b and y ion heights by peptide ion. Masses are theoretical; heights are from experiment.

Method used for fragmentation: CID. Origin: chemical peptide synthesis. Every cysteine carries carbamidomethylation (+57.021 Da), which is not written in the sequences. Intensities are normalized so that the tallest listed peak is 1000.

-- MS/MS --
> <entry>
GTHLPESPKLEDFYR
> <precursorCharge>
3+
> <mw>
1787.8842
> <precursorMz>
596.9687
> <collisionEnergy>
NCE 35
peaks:
175.119	9 y1+
205.113	3 b4++
243.129	4 y3++
296.135	130 b3+
318.161	3 b6++
338.182	13 y2+
361.677	3 b7++
365.164	6 y5++
409.219	151 b4+
410.203	51 b8++
421.706	16 y6++
474.251	12 b9++
485.251	115 y3+
506.272	17 b5+
534.280	30 y8++
577.796	188 y9++
600.278	6 y4+
635.315	44 b6+
642.317	16 y10++
652.828	53 b12++
690.843	1000 y11++
722.347	28 b7+
726.362	16 b13++
729.320	50 y5+
747.385	335 y12++
807.894	20 b14++
819.400	5 b8+
842.404	51 y6+
866.439	4 y14++
947.495	21 b9+
970.499	5 y7+
1060.579	2 b10+
1067.552	19 y8+
1154.584	4 y9+
1189.621	1 b11+
1283.627	1 y10+
1304.648	2 b12+
1380.679	5 y11+

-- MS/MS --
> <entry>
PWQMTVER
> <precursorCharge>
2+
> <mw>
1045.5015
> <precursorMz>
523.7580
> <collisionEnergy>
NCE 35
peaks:
175.119	32 y1+
284.139	406 b2+
304.162	32 y2+
318.163	2 y5++
382.192	6 y6++
403.230	60 y3+
412.198	233 b3+
475.232	85 y7++
504.278	140 y4+
543.238	42 b4+
635.318	375 y5+
644.286	22 b5+
743.354	10 b6+
763.377	1000 y6+
872.397	25 b7+
949.456	128 y7+

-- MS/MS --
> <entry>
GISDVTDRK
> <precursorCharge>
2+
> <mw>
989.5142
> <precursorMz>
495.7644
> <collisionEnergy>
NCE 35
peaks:
147.113	17 y1+
171.113	102 b2+
258.145	50 b3+
260.148	2 y4++
303.214	674 y2+
309.682	79 y5++
367.196	111 y6++
373.172	136 b4+
410.712	1000 y7++
418.241	110 y3+
467.254	240 y8++
472.240	183 b5+
519.289	499 y4+
573.288	31 b6+
618.357	406 y5+
688.315	233 b7+
733.384	215 y6+
820.416	611 y7+
844.416	120 b8+

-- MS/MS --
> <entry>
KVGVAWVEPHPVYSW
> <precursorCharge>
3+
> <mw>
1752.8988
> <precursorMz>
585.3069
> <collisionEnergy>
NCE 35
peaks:
205.097	168 y1+
228.152	6 b5++
228.171	6 b2+
285.192	1 b3+
292.129	164 y2+
321.192	14 b6++
370.726	36 b7++
384.261	17 b4+
394.690	1 y6++
435.248	54 b8++
443.216	39 y7++
455.193	67 y3+
455.298	67 b5+
483.774	5 b9++
507.738	33 y8++
552.303	36 b10++
557.272	31 y9++
600.830	3 b11++
641.377	73 b6+
650.311	262 y10++
650.364	262 b12++
651.314	64 y5+
685.830	5 y11++
731.896	539 b13++
735.364	2 y12++
740.445	58 b7+
763.875	1 y13++
775.412	1000 b14++
788.373	4 y6+
813.409	28 y14++
869.488	70 b8+
885.425	82 y7+
966.541	2 b9+
1014.468	43 y8+
1103.600	4 b10+
1113.536	5 y9+
1200.652	1 b11+
1299.616	1 y10+
1299.721	1 b12+
1370.653	1 y11+

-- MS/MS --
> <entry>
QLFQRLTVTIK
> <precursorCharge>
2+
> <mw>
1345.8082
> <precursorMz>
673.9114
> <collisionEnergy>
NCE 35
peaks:
242.150	166 b2+
260.197	222 y2+
281.184	5 y5++
337.193	44 b5++
361.245	513 y3+
389.218	151 b3+
444.259	254 b7++
460.313	301 y4+
479.806	117 y8++
493.793	27 b8++
517.277	181 b4+
544.317	415 b9++
553.340	498 y9++
561.361	528 y5+
600.859	305 b10++
609.882	370 y10++
786.462	176 b6+
830.546	102 y7+
887.510	302 b7+
958.604	297 y8+
986.578	611 b8+
1087.626	1000 b9+
1105.673	392 y9+
1200.710	915 b10+
1218.757	120 y10+

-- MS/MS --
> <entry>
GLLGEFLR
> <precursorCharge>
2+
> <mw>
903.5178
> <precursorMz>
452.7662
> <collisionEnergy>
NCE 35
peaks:
171.113	225 b2+
175.119	60 y1+
282.661	2 y4++
284.197	300 b3+
288.203	55 y2+
311.171	2 y5++
341.218	77 b4+
367.713	845 y6++
424.255	32 y7++
435.271	221 y3+
470.261	94 b5+
564.314	161 y4+
617.329	39 b6+
621.336	1000 y5+
730.413	87 b7+
734.420	714 y6+

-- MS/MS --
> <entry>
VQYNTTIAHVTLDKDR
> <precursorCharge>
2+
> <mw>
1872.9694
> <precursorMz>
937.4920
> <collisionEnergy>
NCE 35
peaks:
290.146	29 y2+
391.198	45 b3+
418.241	483 y3+
492.267	13 y8++
505.241	44 b4+
533.268	131 y4+
564.296	17 b10++
584.328	21 y10++
606.288	44 b5+
646.352	124 y5+
671.362	78 b12++
685.375	60 y12++
707.336	29 b6+
742.397	222 y13++
747.400	620 y6+
820.420	85 b7+
823.928	780 y14++
846.468	368 y7+
850.436	39 b15++
887.958	200 y15++
891.457	68 b8+
983.527	669 y8+
1028.516	240 b9+
1054.564	1000 y9+
1127.584	345 b10+
1167.648	313 y10+
1228.632	61 b11+
1268.696	273 y11+
1341.716	93 b12+
1369.743	140 y12+
1456.743	354 b13+
1483.786	96 y13+
1584.838	28 b14+
1646.850	87 y14+
1699.865	141 b15+
1774.908	1 y15+

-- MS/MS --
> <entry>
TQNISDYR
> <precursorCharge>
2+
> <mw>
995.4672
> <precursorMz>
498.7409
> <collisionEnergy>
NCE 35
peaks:
175.119	18 y1+
230.114	377 b2+
327.166	7 y5++
338.182	569 y2+
344.156	99 b3+
384.188	7 y6++
448.217	22 y7++
453.209	77 y3+
457.241	302 b4+
540.241	504 y4+
544.273	27 b5+
653.325	167 y5+
659.299	305 b6+
767.368	1000 y6+
822.363	8 b7+
895.427	4 y7+

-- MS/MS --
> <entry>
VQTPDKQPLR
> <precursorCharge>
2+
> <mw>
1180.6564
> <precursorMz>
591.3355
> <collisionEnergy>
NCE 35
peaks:
175.119	22 y1+
228.134	165 b2+
288.203	5 y2+
321.208	19 y5++
329.182	182 b3+
335.182	3 b6++
378.722	22 y6++
385.256	177 y3+
426.235	10 b4+
427.248	134 y7++
477.772	726 y8++
504.280	2 b9++
513.314	109 y4+
541.262	119 b5+
541.801	119 y9++
641.409	339 y5+
669.357	24 b6+
756.436	39 y6+
797.415	66 b7+
853.489	1000 y7+
894.468	4 b8+
954.537	498 y8+
1007.552	64 b9+
1082.595	3 y9+